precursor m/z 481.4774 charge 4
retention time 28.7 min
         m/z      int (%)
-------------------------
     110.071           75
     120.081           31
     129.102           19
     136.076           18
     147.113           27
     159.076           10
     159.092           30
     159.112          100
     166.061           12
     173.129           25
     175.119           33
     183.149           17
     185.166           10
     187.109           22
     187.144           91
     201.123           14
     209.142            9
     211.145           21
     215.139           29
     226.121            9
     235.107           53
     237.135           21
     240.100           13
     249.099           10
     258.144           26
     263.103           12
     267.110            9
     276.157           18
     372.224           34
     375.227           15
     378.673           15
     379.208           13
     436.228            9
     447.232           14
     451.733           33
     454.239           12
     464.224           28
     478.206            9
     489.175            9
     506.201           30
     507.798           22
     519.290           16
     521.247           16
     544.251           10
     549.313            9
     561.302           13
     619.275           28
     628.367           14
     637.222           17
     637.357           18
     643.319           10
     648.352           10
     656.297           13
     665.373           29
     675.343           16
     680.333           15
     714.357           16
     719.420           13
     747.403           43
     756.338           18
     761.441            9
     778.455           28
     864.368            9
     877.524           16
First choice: DFVHLSHSMLHGDGTNR [confident, 99%]
PTMs: none; Formula: C81H123N27O26S; Calculated mass: 1921.8853 Da; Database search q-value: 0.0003; Protein match: Carnitine O-palmitoyltransferase 2, mitochondrial (CPT2, Q2KJB7); Location: 334-350; Organism: Bos taurus; Stretches of unproven order: D1-F2, H4-L5, S6-H7, S8-L10, G12-D13, G14-N16
Assigned peaks: {"y(1)": 175.119, "y(4)": 447.232, "y(6)": 619.275, "y(7)": 756.338, "y(7)++": 378.673, "y(10)++": 544.251, "y(12)++": 656.297, "y(14)+++": 521.247, "b(2)": 263.103, "a(2)": 235.107, "Imm-H": 110.071, "Imm-F": 120.081}

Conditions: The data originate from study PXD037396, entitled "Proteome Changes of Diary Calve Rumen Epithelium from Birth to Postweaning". Species: Bos taurus. Rumen epithelium ground in liquid nitrogen, lysed in urea buffer, reduced, alkylated, acetone precipitated, trypsin digested and C18 desalted. Label-free nanoLC-MS/MS on a C18 column with a Q Exactive HF, data-dependent top-40 HCD. Sample details: strain: Holstein; material: rumen epithelium. Digested with trypsin. Acquired on Q Exactive HF with HCD.